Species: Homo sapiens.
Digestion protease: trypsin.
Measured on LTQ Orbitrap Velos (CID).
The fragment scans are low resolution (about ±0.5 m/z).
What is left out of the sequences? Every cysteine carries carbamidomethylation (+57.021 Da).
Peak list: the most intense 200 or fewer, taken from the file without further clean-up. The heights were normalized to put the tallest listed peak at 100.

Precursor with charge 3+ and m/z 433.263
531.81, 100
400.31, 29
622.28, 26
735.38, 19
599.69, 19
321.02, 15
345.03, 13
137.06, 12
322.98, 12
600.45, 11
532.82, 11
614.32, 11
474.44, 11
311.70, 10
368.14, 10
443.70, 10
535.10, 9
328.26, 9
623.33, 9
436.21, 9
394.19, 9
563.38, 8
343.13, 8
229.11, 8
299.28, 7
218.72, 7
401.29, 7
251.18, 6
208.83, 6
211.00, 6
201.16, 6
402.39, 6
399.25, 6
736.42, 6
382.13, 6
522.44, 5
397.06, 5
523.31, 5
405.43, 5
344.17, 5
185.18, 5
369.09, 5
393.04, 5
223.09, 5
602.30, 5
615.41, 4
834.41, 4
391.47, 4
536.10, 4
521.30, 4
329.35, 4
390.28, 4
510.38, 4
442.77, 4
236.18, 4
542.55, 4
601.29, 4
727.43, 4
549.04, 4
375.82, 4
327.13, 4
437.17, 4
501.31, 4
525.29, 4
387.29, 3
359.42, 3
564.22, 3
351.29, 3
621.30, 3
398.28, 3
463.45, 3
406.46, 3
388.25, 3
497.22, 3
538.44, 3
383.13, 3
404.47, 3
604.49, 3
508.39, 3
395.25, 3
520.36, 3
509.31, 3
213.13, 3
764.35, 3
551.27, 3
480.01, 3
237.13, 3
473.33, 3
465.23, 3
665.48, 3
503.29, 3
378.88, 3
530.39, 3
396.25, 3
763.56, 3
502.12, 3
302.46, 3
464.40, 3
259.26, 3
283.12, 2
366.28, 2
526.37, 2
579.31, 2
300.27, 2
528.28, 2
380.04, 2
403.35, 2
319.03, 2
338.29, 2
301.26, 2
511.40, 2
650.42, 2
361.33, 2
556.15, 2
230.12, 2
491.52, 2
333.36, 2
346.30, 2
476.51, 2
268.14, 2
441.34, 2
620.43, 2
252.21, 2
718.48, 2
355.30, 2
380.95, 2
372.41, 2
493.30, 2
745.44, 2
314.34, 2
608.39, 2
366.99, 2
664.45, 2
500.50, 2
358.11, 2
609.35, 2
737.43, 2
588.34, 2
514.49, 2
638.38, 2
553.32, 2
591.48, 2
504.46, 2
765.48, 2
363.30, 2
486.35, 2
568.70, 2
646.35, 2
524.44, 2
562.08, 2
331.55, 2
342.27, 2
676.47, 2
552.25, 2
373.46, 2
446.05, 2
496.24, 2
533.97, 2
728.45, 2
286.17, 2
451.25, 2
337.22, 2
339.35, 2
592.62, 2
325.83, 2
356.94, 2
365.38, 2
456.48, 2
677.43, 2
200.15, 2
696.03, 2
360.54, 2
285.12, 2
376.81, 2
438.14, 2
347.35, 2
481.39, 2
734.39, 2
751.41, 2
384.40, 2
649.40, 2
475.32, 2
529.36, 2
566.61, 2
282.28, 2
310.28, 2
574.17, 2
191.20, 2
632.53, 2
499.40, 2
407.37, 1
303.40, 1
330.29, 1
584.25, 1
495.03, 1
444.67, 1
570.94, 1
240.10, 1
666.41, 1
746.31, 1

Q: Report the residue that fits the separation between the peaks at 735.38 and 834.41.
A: The gap comes to 99.03. The residue that fits is valine (V), residue mass 99.07.

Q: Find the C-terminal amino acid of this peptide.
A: Residue: arginine (R).

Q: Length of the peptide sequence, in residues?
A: 11 residues in total.

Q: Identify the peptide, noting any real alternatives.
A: VK(+8)DLVLSVHNR(+10)
Conf.: 99%

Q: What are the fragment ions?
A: 185.18 (y1); 436.21 (y3); 622.28 (y5); 311.70 (y5^2); 735.38 (y6); 368.14 (y6^2); 834.41 (y7); 474.44 (y8^2); 531.81 (y9^2); 599.69 (y10^2); 400.31 (y10^3); 236.18 (b2); 563.38 (b5); 437.17 (y3 M+1); 564.22 (b5 M+1); 623.33 (y5 M+1); 736.42 (y6 M+1)

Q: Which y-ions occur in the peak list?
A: y1, y3, y5, y6, y7, y8, y9 and y10.

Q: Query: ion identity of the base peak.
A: m/z 531.81: y9^2, the last 9 residues (DLVLSVHNR), charge 2+.

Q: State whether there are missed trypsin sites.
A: Count: 0.

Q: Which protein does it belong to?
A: Spliceosome associated factor 3, U4/U6 recycling protein (SART3, Q15020), residues 360 to 370.